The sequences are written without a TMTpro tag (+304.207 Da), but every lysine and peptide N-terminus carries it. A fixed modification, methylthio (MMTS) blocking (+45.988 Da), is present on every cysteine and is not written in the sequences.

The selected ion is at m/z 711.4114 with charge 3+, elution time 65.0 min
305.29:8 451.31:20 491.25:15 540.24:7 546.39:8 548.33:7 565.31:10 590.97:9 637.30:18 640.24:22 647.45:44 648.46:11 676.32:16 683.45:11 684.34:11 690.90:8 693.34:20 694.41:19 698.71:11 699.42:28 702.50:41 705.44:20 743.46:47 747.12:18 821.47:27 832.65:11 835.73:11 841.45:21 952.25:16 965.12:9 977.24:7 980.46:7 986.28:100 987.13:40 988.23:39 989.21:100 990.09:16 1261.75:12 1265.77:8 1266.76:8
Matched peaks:
ion	m/z
y1	451.31
y3	647.45
y4++	540.24
y7++	698.71
y8++	747.12
y9++	821.47
y9+++	548.33
b1	491.25
b2	640.24
b7++	743.46
b9++	841.45
b9-H2O++	832.65
prec-H2O+++	705.44
y3 isotope	648.46
Possible identities: {"WCPTTNKPVK": "secure, 99%"}
PTMs: only the fixed ones
Precursor mass error: +0.9 ppm
Matched intensity: 33%
Bonds covered: 6 of 9
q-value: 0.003
Source protein: HMG box transcription factor BBX (BBX, Q8WY36)
Protein positions: 149-158
Precursor neutral mass: 2131.212 Da
Residues the ladder does not order: T4-N6, P8-V9

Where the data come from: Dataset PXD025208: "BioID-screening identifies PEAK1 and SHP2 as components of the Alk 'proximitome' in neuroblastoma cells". The sample derives from Homo sapiens. Conditions of this sample: strain: neuroblastoma cell line expressing inducible ALK-BirA*; material: cells; extract: streptavidin pull-down of biotinylated proteins. Enzyme: trypsin. Run on Orbitrap Fusion Lumos, fragmented with CID. The fragment scans are low resolution (about ±0.5 m/z).